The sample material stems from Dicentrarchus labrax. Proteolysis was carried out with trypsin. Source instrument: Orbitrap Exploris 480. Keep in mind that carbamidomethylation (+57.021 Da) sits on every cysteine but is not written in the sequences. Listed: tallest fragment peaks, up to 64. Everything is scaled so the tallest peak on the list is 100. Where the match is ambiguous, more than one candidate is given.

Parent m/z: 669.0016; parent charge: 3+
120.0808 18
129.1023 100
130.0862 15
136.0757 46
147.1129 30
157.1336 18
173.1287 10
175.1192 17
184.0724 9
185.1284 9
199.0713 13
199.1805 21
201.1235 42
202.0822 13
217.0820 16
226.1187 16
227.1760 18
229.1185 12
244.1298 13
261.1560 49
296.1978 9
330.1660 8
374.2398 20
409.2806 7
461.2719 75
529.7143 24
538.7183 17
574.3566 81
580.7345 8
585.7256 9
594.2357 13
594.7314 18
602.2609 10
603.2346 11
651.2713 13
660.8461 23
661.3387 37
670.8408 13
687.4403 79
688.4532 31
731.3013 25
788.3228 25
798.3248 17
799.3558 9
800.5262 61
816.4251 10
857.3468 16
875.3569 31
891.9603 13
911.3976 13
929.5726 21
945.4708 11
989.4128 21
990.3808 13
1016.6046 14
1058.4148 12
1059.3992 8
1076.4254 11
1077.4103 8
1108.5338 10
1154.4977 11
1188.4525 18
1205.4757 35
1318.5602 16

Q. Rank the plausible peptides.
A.
  KPCDTEGSNSELLLSLNK	0.99

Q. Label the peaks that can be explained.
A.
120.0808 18 none
129.1023 100 y(1)-18
130.0862 15 y(1)-17
136.0757 46 none
147.1129 30 y(1)
157.1336 18 none
173.1287 10 LS-28 internal
175.1192 17 none
184.0724 9 SN-18 internal
185.1284 9 none
199.0713 13 DT-18 internal
199.1805 21 LL-28 internal
201.1235 42 LS internal
202.0822 13 SN internal
217.0820 16 DT internal
226.1187 16 none
227.1760 18 LL internal
229.1185 12 none
244.1298 13 y(2)-17
261.1560 49 y(2)
296.1978 9 none
330.1660 8 SEL internal
374.2398 20 y(3)
409.2806 7 none
461.2719 75 y(4)
529.7143 24 b(10)-18^2
538.7183 17 b(10)^2
574.3566 81 y(5)
580.7345 8 none
585.7256 9 none
594.2357 13 b(11)-18^2
594.7314 18 b(11)-17^2
602.2609 10 b(5)
603.2346 11 none
651.2713 13 b(12)-17^2
660.8461 23 none
661.3387 37 none
670.8408 13 none
687.4403 79 y(6)
688.4532 31 none
731.3013 25 b(6)
788.3228 25 b(7)
798.3248 17 none
799.3558 9 none
800.5262 61 y(7)
816.4251 10 none
857.3468 16 b(8)-18
875.3569 31 b(8)
891.9603 13 none
911.3976 13 none
929.5726 21 y(8)
945.4708 11 none
989.4128 21 none
990.3808 13 none
1016.6046 14 y(9)
1058.4148 12 b(10)-18
1059.3992 8 b(10)-17
1076.4254 11 b(10)
1077.4103 8 none
1108.5338 10 none
1154.4977 11 none
1188.4525 18 b(11)-17
1205.4757 35 b(11)
1318.5602 16 b(12)

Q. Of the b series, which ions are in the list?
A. b5, b6, b7, b8, b10, b11 and b12.